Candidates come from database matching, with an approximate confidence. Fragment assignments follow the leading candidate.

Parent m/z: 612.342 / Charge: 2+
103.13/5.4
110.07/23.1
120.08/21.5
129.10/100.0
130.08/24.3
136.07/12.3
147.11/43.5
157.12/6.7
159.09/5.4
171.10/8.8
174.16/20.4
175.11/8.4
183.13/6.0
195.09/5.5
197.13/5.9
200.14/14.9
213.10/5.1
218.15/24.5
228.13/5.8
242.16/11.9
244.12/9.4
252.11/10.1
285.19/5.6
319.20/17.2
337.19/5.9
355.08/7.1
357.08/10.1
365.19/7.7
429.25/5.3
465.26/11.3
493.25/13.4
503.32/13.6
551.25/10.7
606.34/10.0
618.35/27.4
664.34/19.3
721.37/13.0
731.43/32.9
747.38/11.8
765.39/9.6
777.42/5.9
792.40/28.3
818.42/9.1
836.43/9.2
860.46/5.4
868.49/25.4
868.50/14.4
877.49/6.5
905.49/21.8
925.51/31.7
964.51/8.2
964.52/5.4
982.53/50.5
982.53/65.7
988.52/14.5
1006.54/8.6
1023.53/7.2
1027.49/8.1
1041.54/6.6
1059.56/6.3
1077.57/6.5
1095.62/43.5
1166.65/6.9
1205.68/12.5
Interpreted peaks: y(1) = 147.11, y(2) = 218.15, y(3) = 319.20, y(5) = 503.32, y(6) = 618.35, y(7) = 731.43, y(8) = 868.49, y(9) = 925.51, y(10) = 982.53, y(11) = 1095.62, y(12) = 1166.65, b(6) = 493.25, b(7) = 606.34, b(8) = 721.37, b(9) = 792.40, b(10) = 905.49, b(11) = 1006.54, b(12) = 1077.57, y(2)-H2O = 200.14, y(10)-H2O = 964.52, b(11)-H2O = 988.52, b(12)-H2O = 1059.56, a(6) = 465.26, a(10) = 877.49, IGG internal = 228.13, GGH internal = 252.11, IGGH internal = 365.19, H immonium = 110.07
Candidates, best first:
1. GAIGGHIDALTAK, probability 99%
Molecular formula: C53H90N16O17; Calculated monoisotopic mass: 1222.6670 Da; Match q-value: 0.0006; Termini: one end was not made by the enzyme; Order not shown by the fragments: none

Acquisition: The sample was digested using trypsin.